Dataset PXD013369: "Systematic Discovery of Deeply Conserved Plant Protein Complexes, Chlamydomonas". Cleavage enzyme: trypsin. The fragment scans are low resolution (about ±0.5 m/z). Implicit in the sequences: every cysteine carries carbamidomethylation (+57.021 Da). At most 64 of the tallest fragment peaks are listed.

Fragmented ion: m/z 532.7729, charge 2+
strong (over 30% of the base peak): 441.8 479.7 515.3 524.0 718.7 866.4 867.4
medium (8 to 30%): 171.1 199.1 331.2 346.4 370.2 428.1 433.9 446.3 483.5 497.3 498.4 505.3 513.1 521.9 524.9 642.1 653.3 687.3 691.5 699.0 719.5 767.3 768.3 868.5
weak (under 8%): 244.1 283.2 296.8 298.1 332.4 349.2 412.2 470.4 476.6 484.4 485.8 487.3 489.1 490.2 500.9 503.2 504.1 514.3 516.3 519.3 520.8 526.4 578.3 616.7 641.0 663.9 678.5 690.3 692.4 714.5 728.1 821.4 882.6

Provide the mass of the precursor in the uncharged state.
1063.531 Da, i.e. (m/z − 1.00728) × 2.

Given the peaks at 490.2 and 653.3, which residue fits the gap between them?
The interval measures 163.1 and matches tyrosine (Y), residue mass 163.1.

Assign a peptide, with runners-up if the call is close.
VVVNYDMPK (high)

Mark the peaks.
171.1 a2
199.1 b2
244.1 y2
298.1 b3
412.2 b4
433.9 y7^2
483.5 y8^2
490.2 y4
524.0 precursor-18^2
653.3 y5
690.3 b6
767.3 y6
768.3 y6 M+1
821.4 b7
866.4 y7
867.4 y7 M+1

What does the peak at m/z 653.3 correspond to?
The peak at m/z 653.3 is the ion y5, which here means the last 5 residues (YDMPK), charge 1+.

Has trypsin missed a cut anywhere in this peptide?
No site was missed.

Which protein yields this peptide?
RNA helicase (CHLRE_01g028200v5, A0A2K3E6J3), residues 641 to 649.

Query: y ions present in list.
y2, y4, y5, y6, y7 and y8.